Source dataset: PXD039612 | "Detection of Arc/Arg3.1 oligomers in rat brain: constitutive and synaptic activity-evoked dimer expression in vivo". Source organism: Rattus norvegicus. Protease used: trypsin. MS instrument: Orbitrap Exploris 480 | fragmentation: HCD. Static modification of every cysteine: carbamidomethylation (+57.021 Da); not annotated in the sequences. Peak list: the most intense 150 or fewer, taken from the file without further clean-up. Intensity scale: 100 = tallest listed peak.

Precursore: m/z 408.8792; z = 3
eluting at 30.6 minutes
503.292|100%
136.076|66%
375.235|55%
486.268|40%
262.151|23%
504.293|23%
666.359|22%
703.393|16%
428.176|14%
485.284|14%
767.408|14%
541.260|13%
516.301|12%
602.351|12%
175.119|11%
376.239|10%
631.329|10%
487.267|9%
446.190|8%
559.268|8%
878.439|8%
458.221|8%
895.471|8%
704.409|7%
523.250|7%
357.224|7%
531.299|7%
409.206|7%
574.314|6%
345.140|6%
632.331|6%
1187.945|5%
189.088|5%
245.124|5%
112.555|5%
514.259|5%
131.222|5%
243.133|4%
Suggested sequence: ISEQTYQLSR, 0.99
Intensity explained: 76%
Protein: Syntaxin-binding protein 1 (Stxbp1, P61765)
Protein positions: 468-477
Taxon: Rattus norvegicus
Stretches of unproven order: I1-E3
Fragment annotation: 136.076 is imm Y, 175.119 is y1, 245.124 is y2-NH3, 262.151 is y2, 345.140 is internal SEQ, 357.224 is y3-H2O, 375.235 is y3, 376.239 is y3 isotope, 446.190 is internal SEQT, 458.221 is b4, 485.284 is y4-H2O, 486.268 is y4-NH3, 503.292 is y4, 504.293 is y4 isotope, 541.260 is b5-H2O, 559.268 is b5, 666.359 is y5, 767.408 is y6, 878.439 is y7-NH3, 895.471 is y7